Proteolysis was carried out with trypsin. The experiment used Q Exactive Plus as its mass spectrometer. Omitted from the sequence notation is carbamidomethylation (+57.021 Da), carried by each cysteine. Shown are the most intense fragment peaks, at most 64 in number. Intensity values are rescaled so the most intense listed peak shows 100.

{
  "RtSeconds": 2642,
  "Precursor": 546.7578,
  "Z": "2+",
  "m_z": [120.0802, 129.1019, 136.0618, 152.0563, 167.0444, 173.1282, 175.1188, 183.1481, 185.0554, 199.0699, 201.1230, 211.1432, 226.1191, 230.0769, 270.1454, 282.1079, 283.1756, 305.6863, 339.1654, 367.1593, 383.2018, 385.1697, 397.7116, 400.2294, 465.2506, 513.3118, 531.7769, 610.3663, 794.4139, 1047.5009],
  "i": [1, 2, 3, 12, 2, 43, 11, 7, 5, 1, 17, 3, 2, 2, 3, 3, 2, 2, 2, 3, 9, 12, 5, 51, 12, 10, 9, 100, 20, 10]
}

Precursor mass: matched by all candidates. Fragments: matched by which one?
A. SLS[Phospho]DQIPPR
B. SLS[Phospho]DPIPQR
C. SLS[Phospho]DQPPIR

B
A count of matched b and y ions gives 4 for A, 6 for B and 4 for C.

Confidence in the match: high
Annotation:
610.3663: y5
400.2294: y3
173.1282: a2
794.4139: y7-H3PO4
201.1230: b2
385.1697: b4-H3PO4
175.1188: y1
513.3118: y4
383.2018: y3-NH3
183.1481: int(PI-CO)
397.7116: y7-H3PO4 2+
270.1454: b3-H3PO4
211.1432: int(PI)
226.1191: int(PQ)
305.6863: y5 2+